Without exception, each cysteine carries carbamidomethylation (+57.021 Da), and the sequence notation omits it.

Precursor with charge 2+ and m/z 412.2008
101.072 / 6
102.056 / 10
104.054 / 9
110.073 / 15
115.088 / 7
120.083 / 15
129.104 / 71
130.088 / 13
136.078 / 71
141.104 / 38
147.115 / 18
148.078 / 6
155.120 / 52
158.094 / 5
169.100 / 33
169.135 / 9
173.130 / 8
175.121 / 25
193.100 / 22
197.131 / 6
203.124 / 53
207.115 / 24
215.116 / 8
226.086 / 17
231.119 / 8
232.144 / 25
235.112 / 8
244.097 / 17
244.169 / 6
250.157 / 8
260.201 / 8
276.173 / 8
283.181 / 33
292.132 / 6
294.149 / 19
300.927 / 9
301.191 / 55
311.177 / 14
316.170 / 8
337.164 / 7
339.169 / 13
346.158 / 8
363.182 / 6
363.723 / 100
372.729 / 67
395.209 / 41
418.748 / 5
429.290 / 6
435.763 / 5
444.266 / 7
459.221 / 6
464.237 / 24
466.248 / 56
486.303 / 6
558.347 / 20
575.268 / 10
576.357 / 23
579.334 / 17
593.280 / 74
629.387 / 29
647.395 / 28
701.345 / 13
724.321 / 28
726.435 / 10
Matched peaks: y(1) +R (175.121), y(2) +G (232.144), y(3) +M (363.182), y(4) +T (464.237), y(5) +E (593.280), y(6) +M (724.321), b(2) +VM (231.119), y(1)-NH3 (158.094), y(2)-NH3 (215.116), y(3)-NH3 (346.158), y(5)-H2O (575.268), a(2) (203.124), E immonium (102.056), M immonium (104.054)
Proposed sequence: VMETMGR - confident, 99%
Mods: none; Molecular formula: C32H58N10O11S2; Monoisotopic mass: 822.3728 Da; Bond coverage: 6 of 6; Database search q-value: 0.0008; Taxon: Brochothrix thermosphacta; Observed mass: 822.387 Da; Stretches of unproven order: none

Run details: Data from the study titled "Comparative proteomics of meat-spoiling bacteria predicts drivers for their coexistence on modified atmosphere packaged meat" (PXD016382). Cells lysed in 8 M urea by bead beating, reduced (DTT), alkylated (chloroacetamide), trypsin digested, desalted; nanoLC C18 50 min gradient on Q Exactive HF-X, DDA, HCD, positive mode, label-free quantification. The sample: material: bacterial cells; medium: meat simulation medium; time: exponential growth phase. Cleavage enzyme: trypsin. Measured on Q Exactive HF-X (HCD).